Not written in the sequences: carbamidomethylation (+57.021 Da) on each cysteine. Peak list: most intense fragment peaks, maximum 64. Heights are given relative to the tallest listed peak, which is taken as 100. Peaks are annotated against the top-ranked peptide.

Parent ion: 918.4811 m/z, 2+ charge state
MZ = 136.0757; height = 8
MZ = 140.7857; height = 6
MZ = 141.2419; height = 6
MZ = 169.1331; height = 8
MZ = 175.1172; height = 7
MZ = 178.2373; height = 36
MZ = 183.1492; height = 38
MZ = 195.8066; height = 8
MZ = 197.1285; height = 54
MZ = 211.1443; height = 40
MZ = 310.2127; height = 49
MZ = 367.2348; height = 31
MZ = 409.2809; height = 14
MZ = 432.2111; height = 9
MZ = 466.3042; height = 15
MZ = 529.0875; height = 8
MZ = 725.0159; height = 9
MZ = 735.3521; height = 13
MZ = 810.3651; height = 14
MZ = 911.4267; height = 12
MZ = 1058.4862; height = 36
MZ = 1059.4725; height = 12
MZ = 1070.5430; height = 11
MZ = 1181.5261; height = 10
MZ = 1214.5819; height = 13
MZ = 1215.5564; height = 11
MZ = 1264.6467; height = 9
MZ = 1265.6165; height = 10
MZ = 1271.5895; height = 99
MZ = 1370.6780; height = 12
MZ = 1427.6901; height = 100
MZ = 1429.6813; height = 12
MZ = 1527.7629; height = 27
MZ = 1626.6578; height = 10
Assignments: 136.0757 Imm-Y, 169.1331 a2, 183.1492 int PI-CO, 197.1285 b2, 211.1443 int PI, 310.2127 b3, 367.2348 int PIVG, 409.2809 b4, 466.3042 b5, 810.3651 y7, 911.4267 y8, 1058.4862 y9, 1214.5819 y11, 1271.5895 y12, 1370.6780 y13, 1427.6901 y14
Candidate: VPIVGVGGVFTGQDAYEK
Match probability: 99%
PTMs: none | Molecular formula: C84H130N20O26 | Theoretical neutral mass: 1834.9465 Da | Share of listed intensity explained: 72% | Protein: Dihydroorotate dehydrogenase (quinone), mitochondrial (LOC113497949, A0A7E5VZR1) | Position in protein: 325-342 | Organism: Trichoplusia ni | Neutral mass: 1834.948 Da | Order not shown by the fragments: V1-P2, G8-V9, G12-K18

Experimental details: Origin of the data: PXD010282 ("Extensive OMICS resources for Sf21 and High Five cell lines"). The study's record names Spodoptera frugiperda and Trichoplusia ni. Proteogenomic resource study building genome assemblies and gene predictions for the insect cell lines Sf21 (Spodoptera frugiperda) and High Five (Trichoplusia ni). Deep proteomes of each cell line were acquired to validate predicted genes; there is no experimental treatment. Conditions of this sample: strain: High Five; material: cells; extract: tryptic peptides, high pH reversed-phase prefractionated; method: MaxQuant Andromeda peak list, HCD FTMS. Enzyme: trypsin. Multiply charged fragments may be listed at their singly charged m/z, since the data were charge-deconvoluted.